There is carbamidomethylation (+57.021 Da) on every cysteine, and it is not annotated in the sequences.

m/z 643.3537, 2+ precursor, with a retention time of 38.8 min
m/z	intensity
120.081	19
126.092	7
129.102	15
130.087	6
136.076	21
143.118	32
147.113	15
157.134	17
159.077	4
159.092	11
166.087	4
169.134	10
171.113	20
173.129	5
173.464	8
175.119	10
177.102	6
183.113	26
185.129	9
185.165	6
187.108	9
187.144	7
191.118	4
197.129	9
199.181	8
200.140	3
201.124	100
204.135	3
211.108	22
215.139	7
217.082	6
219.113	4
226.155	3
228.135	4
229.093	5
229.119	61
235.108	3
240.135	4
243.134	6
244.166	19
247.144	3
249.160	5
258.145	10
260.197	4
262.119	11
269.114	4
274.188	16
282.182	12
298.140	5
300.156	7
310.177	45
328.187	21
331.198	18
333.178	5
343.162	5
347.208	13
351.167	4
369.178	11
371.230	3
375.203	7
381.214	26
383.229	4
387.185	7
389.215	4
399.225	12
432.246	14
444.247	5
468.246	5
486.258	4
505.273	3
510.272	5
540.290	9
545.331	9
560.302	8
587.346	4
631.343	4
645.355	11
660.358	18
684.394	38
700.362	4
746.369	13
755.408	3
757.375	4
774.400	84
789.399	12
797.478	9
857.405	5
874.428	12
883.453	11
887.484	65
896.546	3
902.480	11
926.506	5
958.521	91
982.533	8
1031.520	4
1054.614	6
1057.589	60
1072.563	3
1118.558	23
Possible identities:
  EVVAINDLTSPK - 99%
Mods: none
Error: +0.2 ppm
Share of listed intensity explained: 60%
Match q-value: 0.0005
Stretches of unproven order: E1-V2
Annotated peaks: 147.113 -> y1 +K | 244.166 -> y2 +P | 331.198 -> y3 +S | 432.246 -> y4 +T | 545.331 -> y5 +L | 660.358 -> y6 +D | 774.400 -> y7 +N | 887.484 -> y8 +I | 444.247 -> y8^2+ | 958.521 -> y9 +A | 1057.589 -> y10 +V | 229.119 -> b2 +EV | 328.187 -> b3 +V | 399.225 -> b4 +A | 129.102 -> y1-H2O | 130.087 -> y1-NH3 | 226.155 -> y2-H2O | 757.375 -> y7-NH3 | 211.108 -> b2-H2O | 310.177 -> b3-H2O | 381.214 -> b4-H2O | 201.124 -> a2 | 371.230 -> a4 | 143.118 -> internal VA-CO | 157.134 -> internal AI-CO | 171.113 -> internal VA | 185.129 -> internal AI | 187.144 -> internal LT-CO | 197.129 -> internal LT-H2O | 200.140 -> internal IN-CO | 215.139 -> internal LT | 228.135 -> internal IN | 343.162 -> internal IND

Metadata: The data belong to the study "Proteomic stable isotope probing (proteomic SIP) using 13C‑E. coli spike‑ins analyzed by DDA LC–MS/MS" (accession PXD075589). Conditions of this sample: organism: mouse gut microbiome with Escherichia coli spike-in; material: feces peptides spiked with E. coli peptides; treatment: 13C-labeled E. coli peptide spike-in; dose: 2 atom% 13C. Digested with trypsin. For these measurements the instrument was Orbitrap Fusion and fragmentation was done by HCD.